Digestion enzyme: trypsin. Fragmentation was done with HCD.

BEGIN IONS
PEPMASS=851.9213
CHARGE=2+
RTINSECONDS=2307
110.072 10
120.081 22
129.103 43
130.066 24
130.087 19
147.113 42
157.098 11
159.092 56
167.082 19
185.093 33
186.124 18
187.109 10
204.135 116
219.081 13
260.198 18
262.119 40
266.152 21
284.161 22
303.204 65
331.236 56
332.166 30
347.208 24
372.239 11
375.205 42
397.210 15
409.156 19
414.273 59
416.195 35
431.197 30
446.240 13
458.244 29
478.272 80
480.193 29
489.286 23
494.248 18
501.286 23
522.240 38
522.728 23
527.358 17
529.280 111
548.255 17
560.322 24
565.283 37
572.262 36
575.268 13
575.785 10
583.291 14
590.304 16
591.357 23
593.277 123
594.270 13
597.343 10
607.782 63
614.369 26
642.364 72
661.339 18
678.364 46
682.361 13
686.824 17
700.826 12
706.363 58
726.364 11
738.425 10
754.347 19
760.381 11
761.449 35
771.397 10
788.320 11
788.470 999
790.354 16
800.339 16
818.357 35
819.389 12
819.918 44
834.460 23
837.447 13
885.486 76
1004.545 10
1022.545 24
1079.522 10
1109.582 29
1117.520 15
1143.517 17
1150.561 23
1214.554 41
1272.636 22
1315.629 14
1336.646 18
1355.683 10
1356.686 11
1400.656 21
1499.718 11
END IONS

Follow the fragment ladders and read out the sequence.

The precursor's neutral mass is 1701.828 Da, given m/z 851.9213 and charge 2+.

y ladder as read from the C-terminus, with water plus a proton (19.018) as the base:
y1 147.113: +128.095 = K
y2 204.135: +57.022 = G
y3 303.204: +99.069 = V
y4 489.286: +186.082 = W
y5 560.322: +71.036 = A
y(n) 885.486: +325.164 = a stretch of undetermined residues
y(n) 1022.545: +137.059 = H
y(n) 1109.582: +87.037 = S
y(n) 1272.636: +163.054 = Y
Delta mass, final y ion to intact peptide (MH+): 430.20 = a stretch of undetermined residues

The b-ion series, read from the N-terminus, with a start of 1.007 (one proton):
b2 185.093: +184.086 = a gap consistent with P + S
b3 284.161: +99.068 = V
b4 431.197: +147.036 = M(+15.99)
b(n) 818.357: +387.160 = a stretch of undetermined residues
b(n) 1143.517: +325.160 = a stretch of undetermined residues
b(n) 1214.554: +71.037 = A
b(n) 1499.718: +285.164 = a gap consistent with V + W
The whole peptide (MH+ - H2O) lies 185.11 above the last b ion, matching a gap consistent with G + K

The steps fix (184.086 Da)VM(+15.99)YSH(325.160 Da)AWVGK, where a mass stands for residues that they leave open.

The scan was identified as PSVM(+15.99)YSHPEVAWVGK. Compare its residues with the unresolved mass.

Gap 184.086 -> PS (184.085)
Gap 325.160 -> PEV (325.164)
The peptide's calculated mass is 1701.818 Da.

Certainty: very high
Explained peaks:
110.072,imm H
129.103,y1-H2O+
130.087,y1-NH3+
147.113,y1+
157.098,a2+
159.092,imm W
167.082,b2-H2O+
185.093,b2+
186.124,y2-H2O+
187.109,y2-NH3+
204.135,y2+
266.152,b3-H2O+
284.161,b3+
303.204,y3+
397.210,internal-PEVA
431.197,b4+
489.286,y4+
522.728,b9++
560.322,y5+
572.262,b10++
583.291,internal-PEVAW
607.782,b11++
642.364,y6-NH3+
682.361,internal-PEVAWV
700.826,b12++
771.397,y7-NH3+
790.354,a7+
800.339,b7-H2O+
818.357,b7+
819.918,p-CH4SO++
885.486,y8+
1004.545,y9-H2O+
1022.545,y9+
1079.522,b10-CH4SO+
1109.582,y10+
1143.517,b10+
1150.561,b11-CH4SO+
1214.554,b11+
1272.636,y11+
1336.646,b12-CH4SO+
1355.683,y12-CH4SO+
1356.686,y12-CH4SO+ M+1
1499.718,b13+